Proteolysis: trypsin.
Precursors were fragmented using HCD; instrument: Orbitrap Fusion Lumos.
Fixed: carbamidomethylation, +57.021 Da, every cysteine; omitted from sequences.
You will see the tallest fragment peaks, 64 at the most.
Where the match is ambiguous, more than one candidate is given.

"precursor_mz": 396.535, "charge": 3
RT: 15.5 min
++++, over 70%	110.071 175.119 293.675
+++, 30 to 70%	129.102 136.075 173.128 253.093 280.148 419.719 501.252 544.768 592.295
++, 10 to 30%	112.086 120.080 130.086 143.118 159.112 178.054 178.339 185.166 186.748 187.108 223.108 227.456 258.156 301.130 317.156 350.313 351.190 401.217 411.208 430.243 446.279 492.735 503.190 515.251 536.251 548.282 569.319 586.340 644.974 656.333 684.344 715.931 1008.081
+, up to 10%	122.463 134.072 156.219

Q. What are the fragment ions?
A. y(1) 175.119, y(4)++ 258.156, y(5) 586.340, y(5)++ 293.675, y(6)++ 351.190, y(7)++ 419.719, y(7)+++ 280.148, y(8)++ 501.252, y(9)++ 544.768, b(2) 187.108, y(5)-NH3 569.319, y(6)-NH3 684.344, y(7)-NH3++ 411.208, y(8)-NH3++ 492.735, y(9)-NH3++ 536.251, a(2) 159.112, internal HD 253.093, internal YH 301.130, internal SYHD 503.190, Imm-H 110.071, Imm-R-NH3 112.086, Imm-Y 136.075

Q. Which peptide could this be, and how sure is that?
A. VSYHDAPSRR
Chance of being right: 99%